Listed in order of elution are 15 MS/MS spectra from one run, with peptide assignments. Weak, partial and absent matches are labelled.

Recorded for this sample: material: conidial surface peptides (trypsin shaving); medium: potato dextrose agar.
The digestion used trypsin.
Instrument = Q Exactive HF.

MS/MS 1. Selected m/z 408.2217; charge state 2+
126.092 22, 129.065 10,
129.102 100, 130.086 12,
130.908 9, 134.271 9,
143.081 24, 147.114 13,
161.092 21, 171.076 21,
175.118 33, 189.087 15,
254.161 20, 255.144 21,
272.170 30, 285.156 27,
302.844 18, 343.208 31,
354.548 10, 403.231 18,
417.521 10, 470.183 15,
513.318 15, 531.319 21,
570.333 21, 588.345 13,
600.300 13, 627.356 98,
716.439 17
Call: STGGK[Acetyl]APR (prob. 0.98)
Precursor mass error: -1.1 ppm
Annotation: 627.356 = y6, 175.118 = y1, 343.208 = y3, 272.170 = y2, 285.156 = int(GGK[Acetyl]), 126.092 = imm K(ac)-17, 161.092 = a2, 570.333 = y5, 255.144 = y2-17, 171.076 = b2-18, 254.161 = y2-18, 513.318 = y4, 189.087 = b2

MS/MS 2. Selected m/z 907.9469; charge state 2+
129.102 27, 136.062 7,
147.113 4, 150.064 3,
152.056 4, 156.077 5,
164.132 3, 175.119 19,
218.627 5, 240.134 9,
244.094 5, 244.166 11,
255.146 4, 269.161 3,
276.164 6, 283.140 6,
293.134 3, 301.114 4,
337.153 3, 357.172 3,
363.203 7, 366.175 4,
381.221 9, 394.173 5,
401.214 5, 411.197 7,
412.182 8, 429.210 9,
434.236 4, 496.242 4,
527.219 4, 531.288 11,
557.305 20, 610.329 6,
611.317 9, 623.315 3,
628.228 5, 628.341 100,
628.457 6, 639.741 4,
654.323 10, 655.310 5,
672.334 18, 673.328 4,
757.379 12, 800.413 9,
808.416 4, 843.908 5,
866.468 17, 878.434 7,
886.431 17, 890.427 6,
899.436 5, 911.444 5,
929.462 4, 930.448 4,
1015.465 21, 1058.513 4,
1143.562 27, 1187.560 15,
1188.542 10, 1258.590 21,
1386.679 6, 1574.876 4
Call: KGNEKDKEEEPPASTR (prob. 0.99)
Precursor mass error: -0.8 ppm
Annotation: 628.341 = y6, 1143.562 = y10, 1258.590 = y11, 1015.465 = y9, 557.305 = b5, 175.119 = y1, 672.334 = b6, 886.431 = y8, 1187.560 = b10, 757.379 = y7, 531.288 = y5, 654.323 = b6-18, 611.317 = y6-17, 800.413 = b7, 429.210 = b4, 412.182 = b4-17, 363.203 = y3, 411.197 = b4-18, 283.140 = b3-17, 1386.679 = y12, 610.329 = y6-18, 276.164 = y2, 655.310 = b6-17, 244.094 = int(NE), 911.444 = b8-18, 843.908 = y15(2+), 899.436 = precursor-17(2+), 401.214 = a4, 434.236 = y4, 1058.513 = b9, 301.114 = int(GNE), 929.462 = b8

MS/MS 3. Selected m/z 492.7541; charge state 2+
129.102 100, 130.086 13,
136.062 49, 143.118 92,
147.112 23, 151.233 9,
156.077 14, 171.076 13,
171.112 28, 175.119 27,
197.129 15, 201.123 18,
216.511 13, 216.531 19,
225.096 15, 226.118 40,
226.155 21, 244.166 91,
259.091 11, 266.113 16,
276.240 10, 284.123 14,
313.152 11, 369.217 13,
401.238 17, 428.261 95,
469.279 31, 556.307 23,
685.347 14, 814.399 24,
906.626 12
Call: AVEESPQPK (prob. 0.95)
Precursor mass error: +1.3 ppm
Annotation: 129.102 = y1-18, 143.118 = a2, 244.166 = y2, 469.279 = y4, 171.112 = b2, 814.399 = y7, 556.307 = y5, 147.112 = y1, 226.155 = y2-18, 685.347 = y6, 130.086 = y1-17, 313.152 = int(SPQ)

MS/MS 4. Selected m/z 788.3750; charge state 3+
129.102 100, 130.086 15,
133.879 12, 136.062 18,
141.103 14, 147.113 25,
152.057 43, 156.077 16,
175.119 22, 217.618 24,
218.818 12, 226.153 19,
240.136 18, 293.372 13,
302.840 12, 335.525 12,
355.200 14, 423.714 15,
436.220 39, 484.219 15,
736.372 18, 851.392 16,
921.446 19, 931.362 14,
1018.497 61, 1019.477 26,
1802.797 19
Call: KPESHASHAAGGNTPANSNVSAMK (prob. 0.90)
Precursor mass error: -2.2 ppm; From protein: Uncharacterized protein (ALT_7913, A0AAN4TDQ0)
Annotation: 129.102 = y1-18, 1018.497 = y10, 436.220 = y4, 147.113 = y1, 921.446 = y9, 226.153 = b2, 736.372 = y7, 130.086 = y1-17, 355.200 = b3

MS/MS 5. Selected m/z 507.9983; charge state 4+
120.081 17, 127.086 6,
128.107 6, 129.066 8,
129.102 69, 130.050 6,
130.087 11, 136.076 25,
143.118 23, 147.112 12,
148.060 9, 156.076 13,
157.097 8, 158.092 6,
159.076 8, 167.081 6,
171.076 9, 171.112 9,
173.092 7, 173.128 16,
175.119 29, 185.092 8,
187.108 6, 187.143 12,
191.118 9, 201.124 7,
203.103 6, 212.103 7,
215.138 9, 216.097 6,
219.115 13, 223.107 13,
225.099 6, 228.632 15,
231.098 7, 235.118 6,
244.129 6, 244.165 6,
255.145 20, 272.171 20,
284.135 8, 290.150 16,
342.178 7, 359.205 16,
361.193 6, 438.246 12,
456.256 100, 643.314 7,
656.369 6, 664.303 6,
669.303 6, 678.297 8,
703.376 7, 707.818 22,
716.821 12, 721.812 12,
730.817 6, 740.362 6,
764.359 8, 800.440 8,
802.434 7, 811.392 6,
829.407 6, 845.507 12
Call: ESSDRSAREPNGSSLPSPR (prob. 0.90)
Precursor mass error: +1.0 ppm
Annotation: 456.256 = y4, 175.119 = y1, 255.145 = y2-17, 272.171 = y2, 359.205 = y3, 228.632 = y4(2+), 721.812 = b14-18(2+), 438.246 = y4-18, 678.297 = b13-18(2+), 800.440 = y8, 342.178 = y3-17, 730.817 = b14(2+), 656.369 = y6, 158.092 = y1-17

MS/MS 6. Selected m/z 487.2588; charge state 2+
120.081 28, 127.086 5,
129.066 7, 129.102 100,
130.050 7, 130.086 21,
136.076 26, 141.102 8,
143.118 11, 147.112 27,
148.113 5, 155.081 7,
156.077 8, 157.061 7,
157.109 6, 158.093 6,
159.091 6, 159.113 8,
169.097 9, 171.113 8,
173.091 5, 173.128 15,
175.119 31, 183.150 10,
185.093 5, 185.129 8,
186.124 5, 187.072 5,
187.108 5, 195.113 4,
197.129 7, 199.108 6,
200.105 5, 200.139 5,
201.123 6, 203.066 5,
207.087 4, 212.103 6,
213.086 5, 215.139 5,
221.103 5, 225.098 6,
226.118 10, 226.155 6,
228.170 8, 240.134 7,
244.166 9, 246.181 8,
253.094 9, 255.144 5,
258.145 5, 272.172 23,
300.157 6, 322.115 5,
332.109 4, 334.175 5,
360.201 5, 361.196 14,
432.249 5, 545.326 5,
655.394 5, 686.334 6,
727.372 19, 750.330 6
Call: EAVEAIWR (prob. 0.50); alternatively QLWNEGVK (prob. 0.15)
Annotation (first sequence): 175.119 = y1, 361.196 = y2, 300.157 = b3, 158.093 = y1-17, 157.109 = y1-18, 159.091 = imm W, 173.091 = a2, 545.326 = y4

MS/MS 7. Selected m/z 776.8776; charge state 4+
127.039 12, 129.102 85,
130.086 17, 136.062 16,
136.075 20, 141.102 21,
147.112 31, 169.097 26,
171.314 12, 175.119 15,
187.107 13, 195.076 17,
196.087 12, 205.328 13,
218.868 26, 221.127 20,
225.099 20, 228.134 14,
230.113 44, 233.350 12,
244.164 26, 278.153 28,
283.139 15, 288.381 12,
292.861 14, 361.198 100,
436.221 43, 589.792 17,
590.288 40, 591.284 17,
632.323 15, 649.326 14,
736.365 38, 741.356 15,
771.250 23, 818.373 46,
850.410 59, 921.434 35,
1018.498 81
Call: TQQDLRKPESHASHAAGGNTPANSNVSAMK (prob. 0.90)
Precursor mass error: -1.3 ppm; From protein: Uncharacterized protein (ALT_7913, A0AAN4TDQ0)
Annotation: 129.102 = y1-18, 1018.498 = y10, 850.410 = y8, 230.113 = b2, 436.221 = y4, 736.365 = y7, 921.434 = y9, 147.112 = y1, 278.153 = y2, 130.086 = y1-17, 283.139 = int(PAN), 649.326 = y6

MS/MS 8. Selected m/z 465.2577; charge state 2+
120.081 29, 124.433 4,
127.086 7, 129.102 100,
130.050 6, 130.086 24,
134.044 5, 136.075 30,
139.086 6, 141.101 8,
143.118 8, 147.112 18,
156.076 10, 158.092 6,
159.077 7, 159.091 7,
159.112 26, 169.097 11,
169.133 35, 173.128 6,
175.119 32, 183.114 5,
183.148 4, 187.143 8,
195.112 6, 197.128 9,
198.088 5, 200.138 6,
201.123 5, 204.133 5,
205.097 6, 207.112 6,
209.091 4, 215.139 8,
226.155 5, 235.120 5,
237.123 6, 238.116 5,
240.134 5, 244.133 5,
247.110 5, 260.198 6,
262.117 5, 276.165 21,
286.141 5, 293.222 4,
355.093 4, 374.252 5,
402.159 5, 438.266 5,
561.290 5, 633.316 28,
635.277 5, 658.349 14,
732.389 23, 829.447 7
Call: no peptide assigned

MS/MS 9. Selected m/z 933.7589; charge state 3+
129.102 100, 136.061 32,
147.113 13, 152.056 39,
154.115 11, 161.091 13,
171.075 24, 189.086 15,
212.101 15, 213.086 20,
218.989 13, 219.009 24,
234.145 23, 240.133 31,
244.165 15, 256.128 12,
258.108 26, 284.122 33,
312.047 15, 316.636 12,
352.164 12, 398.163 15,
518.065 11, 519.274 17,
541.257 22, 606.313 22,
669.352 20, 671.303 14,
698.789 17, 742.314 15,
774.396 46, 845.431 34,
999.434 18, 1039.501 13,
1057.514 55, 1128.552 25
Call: STSSAAGHYHM[Oxidation]GPGGSAVAPDAPASGVEKS (prob. 0.90)
Precursor mass error: -0.6 ppm
Annotation: 1057.514 = y11, 774.396 = y8, 845.431 = y9, 284.122 = int(APD), 240.133 = int(APA), 258.108 = b3-18, 1128.552 = y12, 171.075 = b2-18, 234.145 = y2, 606.313 = y6, 541.257 = int(PASGVE), 213.086 = int(PD), 999.434 = b10, 519.274 = y5, 698.789 = b15-18(2+), 189.086 = b2, 742.314 = b16-18(2+), 212.101 = int(GPG), 1039.501 = y11-18, 161.091 = a2, 256.128 = int(PAS)

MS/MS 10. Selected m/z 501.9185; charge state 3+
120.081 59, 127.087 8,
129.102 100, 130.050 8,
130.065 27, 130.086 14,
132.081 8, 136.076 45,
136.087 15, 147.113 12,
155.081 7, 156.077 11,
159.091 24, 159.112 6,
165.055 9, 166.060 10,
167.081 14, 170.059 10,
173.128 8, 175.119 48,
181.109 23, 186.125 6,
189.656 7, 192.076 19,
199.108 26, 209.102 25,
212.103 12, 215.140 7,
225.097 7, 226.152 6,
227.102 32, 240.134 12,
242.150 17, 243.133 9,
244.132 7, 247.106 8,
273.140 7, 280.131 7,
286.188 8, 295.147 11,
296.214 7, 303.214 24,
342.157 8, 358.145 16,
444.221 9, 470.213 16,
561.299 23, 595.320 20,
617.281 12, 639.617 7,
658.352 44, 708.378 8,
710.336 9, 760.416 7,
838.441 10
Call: FGHGAFQTPEEKR (prob. 0.85)
Precursor mass error: +4.7 ppm
Annotation: 120.081 = imm F, 175.119 = y1, 658.352 = y5, 303.214 = y2, 561.299 = y4, 470.213 = b5, 617.281 = b6, 286.188 = y2-17, 342.157 = b3

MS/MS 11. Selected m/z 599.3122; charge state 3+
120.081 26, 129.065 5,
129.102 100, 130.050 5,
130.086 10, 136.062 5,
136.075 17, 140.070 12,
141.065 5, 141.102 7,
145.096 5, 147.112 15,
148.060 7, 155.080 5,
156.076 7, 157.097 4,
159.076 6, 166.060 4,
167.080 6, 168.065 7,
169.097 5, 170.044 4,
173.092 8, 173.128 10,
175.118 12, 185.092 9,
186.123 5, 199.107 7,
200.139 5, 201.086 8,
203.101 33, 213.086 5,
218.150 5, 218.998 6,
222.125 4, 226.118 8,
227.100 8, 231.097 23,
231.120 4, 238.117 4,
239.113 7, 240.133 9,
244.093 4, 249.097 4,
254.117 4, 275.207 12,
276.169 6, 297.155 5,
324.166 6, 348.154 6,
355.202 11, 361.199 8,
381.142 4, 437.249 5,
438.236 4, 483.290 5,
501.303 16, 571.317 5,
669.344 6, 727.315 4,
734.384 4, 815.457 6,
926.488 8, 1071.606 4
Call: TEEAFFKQGEKPEKK (prob. 0.90)
Precursor mass error: -0.2 ppm
Annotation: 129.102 = y1-18, 203.101 = a2, 120.081 = imm F, 231.097 = b2, 501.303 = y4, 147.112 = y1, 275.207 = y2, 130.086 = y1-17, 926.488 = y8-17, 815.457 = y7, 348.154 = int(EAF), 483.290 = y4-18, 213.086 = b2-18, 1071.606 = y9

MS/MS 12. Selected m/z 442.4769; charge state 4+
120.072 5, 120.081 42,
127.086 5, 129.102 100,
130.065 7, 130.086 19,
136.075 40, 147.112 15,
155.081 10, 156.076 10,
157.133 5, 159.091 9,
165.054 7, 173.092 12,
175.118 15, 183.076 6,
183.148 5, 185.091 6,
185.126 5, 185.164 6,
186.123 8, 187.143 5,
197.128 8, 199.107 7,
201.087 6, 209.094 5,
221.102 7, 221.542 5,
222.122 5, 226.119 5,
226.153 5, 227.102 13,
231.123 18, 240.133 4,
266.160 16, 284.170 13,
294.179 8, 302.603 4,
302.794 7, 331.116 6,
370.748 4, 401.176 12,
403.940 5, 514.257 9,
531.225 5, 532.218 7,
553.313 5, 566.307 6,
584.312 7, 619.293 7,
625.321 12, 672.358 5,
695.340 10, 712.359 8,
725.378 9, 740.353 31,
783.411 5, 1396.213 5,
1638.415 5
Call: MDERIPEIAQDGKHK (prob. 0.90)
Precursor mass error: +0.2 ppm
Annotation: 129.102 = y1-18, 130.086 = y1-17, 266.160 = y2-18, 147.112 = y1, 284.170 = y2, 695.340 = y6-17, 712.359 = y6, 532.218 = b4, 584.312 = y5, 566.307 = y5-18, 783.411 = y7

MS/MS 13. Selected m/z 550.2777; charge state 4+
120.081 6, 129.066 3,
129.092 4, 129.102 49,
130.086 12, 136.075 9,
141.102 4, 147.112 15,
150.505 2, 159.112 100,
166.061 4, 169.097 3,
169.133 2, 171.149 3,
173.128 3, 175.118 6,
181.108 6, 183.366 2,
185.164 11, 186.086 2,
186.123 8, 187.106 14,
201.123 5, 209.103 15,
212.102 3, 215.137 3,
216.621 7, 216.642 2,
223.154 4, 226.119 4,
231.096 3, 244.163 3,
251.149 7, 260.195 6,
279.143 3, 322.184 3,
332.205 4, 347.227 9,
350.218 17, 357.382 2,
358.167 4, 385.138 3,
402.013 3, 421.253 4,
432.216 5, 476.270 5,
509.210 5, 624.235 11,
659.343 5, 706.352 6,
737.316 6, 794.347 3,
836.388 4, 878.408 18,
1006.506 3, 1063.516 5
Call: no confident match

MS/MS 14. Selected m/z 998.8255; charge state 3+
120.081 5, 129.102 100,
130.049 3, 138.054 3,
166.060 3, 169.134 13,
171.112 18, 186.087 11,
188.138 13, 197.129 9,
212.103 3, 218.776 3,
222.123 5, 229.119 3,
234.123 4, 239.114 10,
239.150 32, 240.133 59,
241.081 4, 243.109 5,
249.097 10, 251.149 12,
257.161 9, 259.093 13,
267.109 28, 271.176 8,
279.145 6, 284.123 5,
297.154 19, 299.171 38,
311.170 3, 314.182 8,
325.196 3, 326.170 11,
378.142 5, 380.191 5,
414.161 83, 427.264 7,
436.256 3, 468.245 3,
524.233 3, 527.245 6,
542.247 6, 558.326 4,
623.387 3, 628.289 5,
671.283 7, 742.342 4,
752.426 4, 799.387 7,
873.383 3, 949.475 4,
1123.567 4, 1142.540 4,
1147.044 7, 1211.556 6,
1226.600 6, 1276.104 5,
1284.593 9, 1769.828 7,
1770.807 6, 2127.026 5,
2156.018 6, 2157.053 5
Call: LGQKPVESEEKPARPAQEFMNTLHEE (prob. 0.99)
Precursor mass error: -0.2 ppm; From protein: 60S ribosomal protein L4-B (ALT_6222, A0AAN4TBU4)
Annotation: 414.161 = y3, 299.171 = b3, 297.154 = int(PAQ), 171.112 = b2, 259.093 = y2-18, 326.170 = int(PVE), 1284.593 = y22(2+), 271.176 = a3, 314.182 = int(GQK), 427.264 = b4, 671.283 = int(PVESEE), 1769.828 = y15, 2156.018 = y18, 527.245 = y4, 542.247 = int(PVESE), 120.081 = imm F, 1276.104 = y22-17(2+), 380.191 = int(LHE), 628.289 = y5, 742.342 = y6, 752.426 = b7, 949.475 = y16(2+), 873.383 = y7, 623.387 = b6, 130.049 = y1-18, 325.196 = int(PAR)

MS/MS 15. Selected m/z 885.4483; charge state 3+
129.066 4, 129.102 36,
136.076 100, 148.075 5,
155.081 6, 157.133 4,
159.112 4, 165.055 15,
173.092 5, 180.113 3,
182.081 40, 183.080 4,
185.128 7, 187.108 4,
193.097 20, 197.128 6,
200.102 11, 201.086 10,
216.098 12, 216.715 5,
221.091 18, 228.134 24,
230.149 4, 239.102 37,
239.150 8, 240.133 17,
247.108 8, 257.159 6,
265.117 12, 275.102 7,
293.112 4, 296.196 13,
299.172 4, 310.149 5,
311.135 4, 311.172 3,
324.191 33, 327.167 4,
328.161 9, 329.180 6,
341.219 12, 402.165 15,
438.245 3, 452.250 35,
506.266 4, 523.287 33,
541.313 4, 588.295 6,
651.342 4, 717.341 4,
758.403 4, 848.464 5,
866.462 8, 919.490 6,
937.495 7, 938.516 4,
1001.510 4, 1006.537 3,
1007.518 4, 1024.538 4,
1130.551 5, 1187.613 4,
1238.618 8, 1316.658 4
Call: [Gln->pyro-Glu]-QLVQAQKSASVDEKTKSQLAEYGY (prob. 0.90)
Precursor mass error: -0.2 ppm; From protein: 60S ribosomal protein L16 (ALT_8515, A0AAN4TEU9)
Annotation: 136.076 = imm Y, 182.081 = y1, 239.102 = y2, 452.250 = b4, 324.191 = b3, 523.287 = b5, 228.134 = int(VQ), 221.091 = y2-18, 402.165 = y3, 296.196 = a3, 265.117 = int(EY-28), 341.219 = int(LVQ), 216.098 = int(SQ), 200.102 = int(QA), 201.086 = int(AE), 328.161 = int(QAQ), 866.462 = b8, 1238.618 = b12, 937.495 = b9, 275.102 = int(EY-18), 185.128 = int(LA), 919.490 = b9-18, 197.128 = a2, 329.180 = int(SQL), 257.159 = int(QK), 848.464 = b8-18, 173.092 = int(AE-28), 159.112 = int(SV-28), 293.112 = int(EY), 187.108 = int(SV), 506.266 = b5-17, 157.133 = int(LA-28), 299.172 = int(VQA), 1024.538 = b10, 1007.518 = b10-17, 230.149 = int(KT), 651.342 = b6, 311.172 = int(SQL-18), 1006.537 = b10-18